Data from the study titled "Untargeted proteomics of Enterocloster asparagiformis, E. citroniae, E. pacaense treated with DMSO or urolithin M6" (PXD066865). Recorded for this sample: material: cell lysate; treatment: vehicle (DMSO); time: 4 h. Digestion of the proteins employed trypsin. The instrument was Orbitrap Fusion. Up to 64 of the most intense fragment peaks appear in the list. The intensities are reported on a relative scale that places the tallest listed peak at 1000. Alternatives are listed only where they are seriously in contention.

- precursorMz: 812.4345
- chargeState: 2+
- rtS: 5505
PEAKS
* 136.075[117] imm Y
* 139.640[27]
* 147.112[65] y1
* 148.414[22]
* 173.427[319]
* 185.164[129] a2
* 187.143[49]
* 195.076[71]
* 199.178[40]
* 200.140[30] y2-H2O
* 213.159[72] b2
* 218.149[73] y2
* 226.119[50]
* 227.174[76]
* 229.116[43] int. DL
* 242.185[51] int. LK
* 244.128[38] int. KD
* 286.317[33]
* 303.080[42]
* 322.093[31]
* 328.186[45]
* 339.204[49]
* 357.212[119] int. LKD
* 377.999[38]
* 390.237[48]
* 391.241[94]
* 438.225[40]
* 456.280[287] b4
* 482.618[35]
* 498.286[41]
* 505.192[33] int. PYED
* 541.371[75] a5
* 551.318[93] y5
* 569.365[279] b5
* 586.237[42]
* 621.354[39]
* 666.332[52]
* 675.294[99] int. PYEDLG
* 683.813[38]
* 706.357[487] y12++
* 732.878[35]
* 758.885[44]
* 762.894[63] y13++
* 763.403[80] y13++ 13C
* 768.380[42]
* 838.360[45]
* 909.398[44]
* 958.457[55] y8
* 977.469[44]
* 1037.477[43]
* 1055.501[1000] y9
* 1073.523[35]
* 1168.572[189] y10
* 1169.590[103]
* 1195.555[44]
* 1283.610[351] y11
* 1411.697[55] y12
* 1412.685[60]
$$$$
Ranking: {"VLKDLPYEDLGYAK": "very high, 99%"}
Elemental formula: C76H118N16O23; Intensity explained: 68%; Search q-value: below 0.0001; Source protein: NCAIR mutase (PurE)-related protein (larB, A0AA41FK51); Position in protein: 23-36; Residues the ladder does not order: Y7-D9, L10-Y12